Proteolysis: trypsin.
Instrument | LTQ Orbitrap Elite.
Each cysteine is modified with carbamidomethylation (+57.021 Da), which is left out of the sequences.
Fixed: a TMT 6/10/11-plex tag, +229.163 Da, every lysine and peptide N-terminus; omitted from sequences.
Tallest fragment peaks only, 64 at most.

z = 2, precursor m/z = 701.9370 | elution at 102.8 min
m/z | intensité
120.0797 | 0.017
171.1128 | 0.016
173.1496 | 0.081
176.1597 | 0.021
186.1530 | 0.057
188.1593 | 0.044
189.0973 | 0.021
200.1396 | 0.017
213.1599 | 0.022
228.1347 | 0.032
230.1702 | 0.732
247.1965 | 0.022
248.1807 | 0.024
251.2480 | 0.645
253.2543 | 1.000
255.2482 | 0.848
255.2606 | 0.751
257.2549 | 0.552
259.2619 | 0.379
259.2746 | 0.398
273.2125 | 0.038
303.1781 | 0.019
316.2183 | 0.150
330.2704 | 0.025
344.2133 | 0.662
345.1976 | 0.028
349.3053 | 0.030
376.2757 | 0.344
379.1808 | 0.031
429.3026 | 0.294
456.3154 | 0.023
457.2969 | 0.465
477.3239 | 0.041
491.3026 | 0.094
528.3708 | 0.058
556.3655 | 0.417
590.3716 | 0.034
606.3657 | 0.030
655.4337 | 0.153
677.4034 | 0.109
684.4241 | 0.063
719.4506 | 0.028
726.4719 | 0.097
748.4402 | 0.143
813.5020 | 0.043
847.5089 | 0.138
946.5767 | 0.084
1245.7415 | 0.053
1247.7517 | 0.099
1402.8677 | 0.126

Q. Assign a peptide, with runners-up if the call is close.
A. NIVVASVDK
Match probability: 99%

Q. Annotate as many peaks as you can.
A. 230.1702 = cleaved tag; 316.2183 = a_1; 344.2133 = b_1; 376.2757 = y_1; 429.3026 = a_2; 457.2969 = b_2; 491.3026 = y_2; 528.3708 = a_3; 556.3655 = b_3; 590.3716 = y_3; 655.4337 = b_4; 677.4034 = y_4; 726.4719 = b_5; 748.4402 = y_5; 813.5020 = b_6; 847.5089 = y_6; 946.5767 = y_7; 1402.8677 = precursor

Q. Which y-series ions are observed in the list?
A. y1, y2, y3, y4, y5, y6 and y7.

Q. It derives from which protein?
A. Uncharacterized protein (MGAL_10B017716, A0A8B6DSJ8), residues 335 to 343.

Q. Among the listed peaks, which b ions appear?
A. b1, b2, b3, b4, b5 and b6.

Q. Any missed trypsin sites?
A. The peptide contains none.